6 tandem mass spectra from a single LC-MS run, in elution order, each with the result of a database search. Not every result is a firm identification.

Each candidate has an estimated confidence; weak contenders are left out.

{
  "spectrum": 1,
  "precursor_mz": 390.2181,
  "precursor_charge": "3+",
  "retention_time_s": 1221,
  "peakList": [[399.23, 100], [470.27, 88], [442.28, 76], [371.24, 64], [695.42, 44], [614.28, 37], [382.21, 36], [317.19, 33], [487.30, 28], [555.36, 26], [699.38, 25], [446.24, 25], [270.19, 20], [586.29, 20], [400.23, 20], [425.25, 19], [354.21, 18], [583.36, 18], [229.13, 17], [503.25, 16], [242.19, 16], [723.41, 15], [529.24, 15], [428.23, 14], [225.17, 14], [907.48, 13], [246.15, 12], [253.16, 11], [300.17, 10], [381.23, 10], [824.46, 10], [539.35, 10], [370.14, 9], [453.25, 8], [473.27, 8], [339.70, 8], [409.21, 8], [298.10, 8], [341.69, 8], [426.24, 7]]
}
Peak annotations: 229.13 [y(2)-NH3+], 242.19 [a(2)+], 253.16 [b(2)-NH3+], 317.19 [y(3)+], 371.24 [a(3)+], 381.23 [b(3)-H2O+], 382.21 [b(3)-NH3+], 399.23 [b(3)+], 428.23 [y(4)-H2O+], 442.28 [a(4)+], 446.24 [y(4)+], 453.25 [b(4)-NH3+], 470.27 [b(4)+], 503.25 [y(5)+], 555.36 [a(5)+], 583.36 [b(5)+], 586.29 [y(6)+], 695.42 [a(7)+], 699.38 [y(7)+], 723.41 [b(7)+]
Interpretation: RIEALT[-18.0106]GEAAR
Confidence: 0.90
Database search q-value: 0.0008 | From protein: Alanine--tRNA ligase (alaS, Q9A5C1) | Taxon: Caulobacter vibrioides

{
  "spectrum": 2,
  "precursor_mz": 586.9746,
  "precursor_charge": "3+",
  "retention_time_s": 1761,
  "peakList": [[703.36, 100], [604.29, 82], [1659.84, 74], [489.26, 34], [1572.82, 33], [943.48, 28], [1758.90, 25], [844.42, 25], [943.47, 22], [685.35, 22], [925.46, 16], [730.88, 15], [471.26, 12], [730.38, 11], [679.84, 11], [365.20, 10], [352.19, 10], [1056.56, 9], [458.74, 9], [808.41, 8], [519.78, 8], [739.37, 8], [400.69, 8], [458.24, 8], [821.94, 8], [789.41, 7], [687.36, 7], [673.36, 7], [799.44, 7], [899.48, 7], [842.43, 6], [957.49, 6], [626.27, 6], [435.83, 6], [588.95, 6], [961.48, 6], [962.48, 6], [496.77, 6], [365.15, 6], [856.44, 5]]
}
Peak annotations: 352.19 [y(7)++], 471.26 [y(5)-H2O+], 489.26 [y(5)+], 519.78 [b(10)-H2O++], 604.29 [y(6)+], 679.84 [y(13)++], 685.35 [y(7)-H2O+], 703.36 [y(7)+], 730.38 [y(14)++], 730.88 [y(14)++ 13C], 842.43 [b(8)-H2O+], 899.48 [y(9)+], 925.46 [b(9)-H2O+], 943.47 [b(9)+], 1056.56 [b(10)+], 1572.82 [y(15)+], 1659.84 [y(16)+]
Interpretation: VSITKDDTT[-18.0106]IVDGVGEK
Confidence: 0.50
Lower-ranked matches: VSITKDDT[-18.0106]TIVDGVGEK 0.15; VSITKD[-18.0106]DTTIVDGVGEK 0.10; VSITKDD[-18.0106]TTIVDGVGEK 0.10
Same sequence; the site is what is uncertain.
From protein: Chaperonin GroEL (groEL, B8H163) | Taxon: Caulobacter vibrioides

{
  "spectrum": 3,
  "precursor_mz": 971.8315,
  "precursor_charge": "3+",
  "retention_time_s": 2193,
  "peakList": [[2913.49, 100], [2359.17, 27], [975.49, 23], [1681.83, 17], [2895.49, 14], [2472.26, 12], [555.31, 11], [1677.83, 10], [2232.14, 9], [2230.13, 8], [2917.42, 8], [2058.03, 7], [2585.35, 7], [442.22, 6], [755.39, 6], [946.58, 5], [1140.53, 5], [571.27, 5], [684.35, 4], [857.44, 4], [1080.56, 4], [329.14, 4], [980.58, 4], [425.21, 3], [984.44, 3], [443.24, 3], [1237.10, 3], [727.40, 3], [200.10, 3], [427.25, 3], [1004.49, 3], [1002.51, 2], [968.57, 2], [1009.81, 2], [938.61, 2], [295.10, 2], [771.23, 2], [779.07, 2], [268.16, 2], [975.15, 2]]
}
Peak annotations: 200.10 [b(2)+], 329.14 [b(3)+], 425.21 [b(4)-NH3+], 427.25 [internal-LIEA], 442.22 [b(4)+], 555.31 [b(5)+], 684.35 [b(6)+], 755.39 [b(7)+], 2058.03 [y(19)+], 2230.13 [y(21)+], 2359.17 [y(22)+], 2472.26 [y(23)+], 2585.35 [y(24)+], 2913.49 [p+]
Interpretation: AQELIEATPGAVMPQQVENSANPLIHR
Confidence: 0.40

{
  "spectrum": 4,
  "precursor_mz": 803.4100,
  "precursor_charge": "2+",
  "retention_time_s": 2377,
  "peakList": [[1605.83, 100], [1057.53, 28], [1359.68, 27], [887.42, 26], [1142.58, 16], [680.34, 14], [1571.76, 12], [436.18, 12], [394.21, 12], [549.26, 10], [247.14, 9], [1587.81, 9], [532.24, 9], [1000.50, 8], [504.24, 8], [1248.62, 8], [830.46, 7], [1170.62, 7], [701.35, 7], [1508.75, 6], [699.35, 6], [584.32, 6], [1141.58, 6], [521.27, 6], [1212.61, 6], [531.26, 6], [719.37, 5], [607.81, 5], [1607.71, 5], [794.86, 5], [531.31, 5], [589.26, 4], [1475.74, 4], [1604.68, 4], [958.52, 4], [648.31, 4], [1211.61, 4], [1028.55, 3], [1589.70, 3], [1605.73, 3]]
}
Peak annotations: 247.14 [b(2)+], 394.21 [b(3)+], 531.31 [y(5)+], 648.31 [b(6)+], 680.34 [y(14)++], 830.46 [y(8)+], 958.52 [y(10)+], 1141.58 [y(12)+], 1212.61 [y(13)+], 1359.68 [y(14)+], 1605.83 [p+]
Interpretation: VFFANS[-18.0106]GAEAVEAAIK
Confidence: 0.40

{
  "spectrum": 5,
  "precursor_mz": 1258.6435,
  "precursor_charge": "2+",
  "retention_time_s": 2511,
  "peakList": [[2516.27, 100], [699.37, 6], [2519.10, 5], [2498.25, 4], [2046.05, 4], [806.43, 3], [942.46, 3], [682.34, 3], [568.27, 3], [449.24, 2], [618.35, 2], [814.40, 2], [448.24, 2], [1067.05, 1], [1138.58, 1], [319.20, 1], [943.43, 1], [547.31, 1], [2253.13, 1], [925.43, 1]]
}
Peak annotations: 319.20 [y(3)+], 448.24 [y(4)+], 547.31 [y(5)+], 568.27 [b(6)-H2O+], 618.35 [y(6)+], 682.34 [b(7)-NH3+], 699.37 [b(7)+], 806.43 [y(8)+], 814.40 [b(8)+], 925.43 [b(10)-NH3+], 942.46 [b(10)+], 1138.58 [b(12)+], 2516.27 [p+]
Interpretation: GDVLSNIN[+0.9840]GAPVTSVADVTSAVETAK
Confidence: 0.90
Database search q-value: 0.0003 | From protein: DegP/HtrA-family serine protease (CCNA_02846, A0A0H3CA51) | Taxon: Caulobacter vibrioides

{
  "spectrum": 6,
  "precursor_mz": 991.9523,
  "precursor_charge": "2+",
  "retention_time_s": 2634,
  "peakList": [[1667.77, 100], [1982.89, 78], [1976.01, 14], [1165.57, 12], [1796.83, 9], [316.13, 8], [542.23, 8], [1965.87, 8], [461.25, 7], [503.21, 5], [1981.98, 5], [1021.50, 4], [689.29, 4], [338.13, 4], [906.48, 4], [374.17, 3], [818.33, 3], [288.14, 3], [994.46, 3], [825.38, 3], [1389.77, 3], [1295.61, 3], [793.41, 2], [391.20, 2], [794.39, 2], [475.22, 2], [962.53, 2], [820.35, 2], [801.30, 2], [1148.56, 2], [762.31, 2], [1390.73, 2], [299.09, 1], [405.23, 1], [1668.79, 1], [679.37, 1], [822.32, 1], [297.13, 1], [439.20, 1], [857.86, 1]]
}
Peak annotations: 288.14 [a(2)+], 316.13 [b(2)+], 461.25 [y(4)+], 503.21 [internal-EPEF], 542.23 [b(4)+], 679.37 [y(6)+], 689.29 [b(5)+], 793.41 [y(7)+], 818.33 [b(6)+], 825.38 [y(15)-H2O++], 906.48 [y(8)+], 1021.50 [y(9)+], 1165.57 [y(11)+], 1667.77 [y(15)+], 1796.83 [y(16)+], 1982.89 [p+]
Interpretation: WEPEFEGSDLNFAGWAK
Confidence: 0.99
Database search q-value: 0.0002 | From protein: Old yellow enzyme (OYE)-family NADH:flavin oxidoreductase (CCNA_02213, A0A0H3C8H7) | Taxon: Caulobacter vibrioides | Cleavage: one end was not made by the enzyme

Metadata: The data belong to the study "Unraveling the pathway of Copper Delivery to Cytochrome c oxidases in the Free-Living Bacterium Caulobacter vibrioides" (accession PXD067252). The sample derives from Caulobacter vibrioides NA1000. Experimental condition: strain: NA1000; material: whole cells. Protease: trypsin. The spectra were recorded on timsTOF Pro.